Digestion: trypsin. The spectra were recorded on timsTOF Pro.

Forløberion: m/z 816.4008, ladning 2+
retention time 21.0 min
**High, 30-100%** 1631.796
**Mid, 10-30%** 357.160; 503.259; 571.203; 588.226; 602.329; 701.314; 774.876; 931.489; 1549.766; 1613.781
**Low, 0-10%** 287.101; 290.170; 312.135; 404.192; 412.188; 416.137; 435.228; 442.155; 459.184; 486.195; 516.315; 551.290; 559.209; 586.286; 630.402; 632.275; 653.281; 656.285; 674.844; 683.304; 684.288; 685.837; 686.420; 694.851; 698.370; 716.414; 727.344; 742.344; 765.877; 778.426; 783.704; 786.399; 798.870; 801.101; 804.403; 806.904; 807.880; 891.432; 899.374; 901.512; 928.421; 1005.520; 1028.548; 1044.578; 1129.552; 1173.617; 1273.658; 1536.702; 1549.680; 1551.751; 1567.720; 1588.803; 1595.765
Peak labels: 404.192 y(3) +DNR | 503.259 y(4) +V | 602.329 y(5) +V | 931.489 y(8) +DTI | 1044.578 y(9) +I | 1173.617 y(10) +E | 765.877 y(14)++ | 459.184 b(5) | 588.226 b(6) +E | 701.314 b(7) +I | 1129.552 b(11) | 442.155 b(5)-NH3 | 571.203 b(6)-NH3 | 683.304 b(7)-H2O | 684.288 b(7)-NH3 | 899.374 b(9)-H2O | 807.880 prec-NH3++ | 1631.796 prec | 287.101 internal-DGN
Candidates:
  TADGNEIDTIVVDNR: 0.99
Molecular formula: C66H110N20O28; Theoretical neutral mass: 1630.7798 Da; Mass error: +4.4 ppm; Explained intensity: 52%; Backbone bonds with an ion: 7 of 14; Observed mass: 1630.787 Da; Order taken from the database: A2-N5, D8-I10, D13-R15